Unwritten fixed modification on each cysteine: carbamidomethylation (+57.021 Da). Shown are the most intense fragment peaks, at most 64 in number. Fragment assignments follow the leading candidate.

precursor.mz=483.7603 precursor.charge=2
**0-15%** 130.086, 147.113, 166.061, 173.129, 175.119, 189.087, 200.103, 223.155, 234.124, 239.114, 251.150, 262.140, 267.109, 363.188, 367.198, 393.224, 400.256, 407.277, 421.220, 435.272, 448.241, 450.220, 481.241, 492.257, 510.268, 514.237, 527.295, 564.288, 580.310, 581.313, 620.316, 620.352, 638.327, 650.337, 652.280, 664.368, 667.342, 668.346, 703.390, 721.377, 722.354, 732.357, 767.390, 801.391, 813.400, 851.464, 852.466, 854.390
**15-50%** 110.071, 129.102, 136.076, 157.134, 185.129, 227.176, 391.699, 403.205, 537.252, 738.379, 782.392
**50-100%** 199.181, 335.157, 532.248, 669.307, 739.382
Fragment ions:
m/z 175.12: y1
m/z 403.21: y3
m/z 532.25: y4
m/z 669.31: y5
m/z 335.16: y5^2+
m/z 782.39: y6
m/z 391.70: y6^2+
m/z 448.24: y7^2+
m/z 185.13: b2
m/z 435.27: b4
m/z 514.24: y4-H2O
m/z 652.28: y5-NH3
m/z 157.13: a2
m/z 407.28: a4
m/z 199.18: int(LI-CO)
m/z 223.16: int(IH-CO)
m/z 227.18: int(LI)
m/z 239.11: int(HE-CO)
m/z 251.15: int(IH)
m/z 267.11: int(HE)
m/z 110.07: immonium H
Peptide: ALIHENNR
Probability correct: 99%
Mods: none | Calculated monoisotopic mass: 965.5043 Da | Taxon: Sulfurospirillum multivorans | Observed mass: 965.506 Da | Order not shown by the fragments: none

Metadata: Organisms in this study: Sulfurospirillum multivorans and Sulfurospirillum cavolei NBRC 109482. Sample details: material: cells; extract: crude extract, short SDS gel cleanup. Digestion enzyme: trypsin. Mass spectrometer Orbitrap Fusion, fragmentation HCD.